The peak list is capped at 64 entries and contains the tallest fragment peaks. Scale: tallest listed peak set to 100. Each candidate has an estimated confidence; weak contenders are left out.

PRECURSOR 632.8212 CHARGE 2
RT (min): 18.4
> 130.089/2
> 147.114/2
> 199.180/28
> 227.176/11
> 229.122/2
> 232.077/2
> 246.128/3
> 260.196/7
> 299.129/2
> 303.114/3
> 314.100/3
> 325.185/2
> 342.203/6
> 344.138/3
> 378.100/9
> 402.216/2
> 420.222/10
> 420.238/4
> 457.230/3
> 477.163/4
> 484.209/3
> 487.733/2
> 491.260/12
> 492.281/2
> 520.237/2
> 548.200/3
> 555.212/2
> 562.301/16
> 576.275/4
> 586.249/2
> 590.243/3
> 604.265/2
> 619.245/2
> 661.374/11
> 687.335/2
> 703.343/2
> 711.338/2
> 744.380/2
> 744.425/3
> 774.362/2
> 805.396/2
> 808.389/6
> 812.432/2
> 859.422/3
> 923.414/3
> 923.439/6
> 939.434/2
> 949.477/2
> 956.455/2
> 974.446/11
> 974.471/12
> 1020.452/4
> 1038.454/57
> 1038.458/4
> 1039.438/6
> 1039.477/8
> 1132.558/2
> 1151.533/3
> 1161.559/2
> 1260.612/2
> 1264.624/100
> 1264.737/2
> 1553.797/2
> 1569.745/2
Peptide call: LIDDM[+15.9949]VAAC[+57.0215]LK [very likely]
Modified residues: oxidation on M5 and carbamidomethylation on C9; Chemical formula: C53H93N13O18S2; Theoretical neutral mass: 1263.6203 Da; Bond coverage: 10 of 10; Precursor neutral mass: 1263.628 Da; Stretches of unproven order: none
Annotation: 147.114 = y1, 199.180 = a2, 227.176 = b2, 260.196 = y2, 303.114 = int. AAC[+57.0215], 342.203 = b3, 378.100 = int. DDM[+15.9949], 402.216 = y3-18, 420.222 = y3, 457.230 = b4, 477.163 = int. DDM[+15.9949]V, 491.260 = y4, 562.301 = y5, 576.275 = y10^2+, 586.249 = b5-18, 604.265 = b5, 661.374 = y6, 703.343 = b6, 774.362 = b7, 923.439 = y8, 1020.452 = y9-18, 1038.458 = y9, 1151.533 = y10, 1264.624 = prec

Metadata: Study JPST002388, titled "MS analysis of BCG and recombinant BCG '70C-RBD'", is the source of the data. Proteolytic enzyme: trypsin. Instrument = TripleTOF 5600.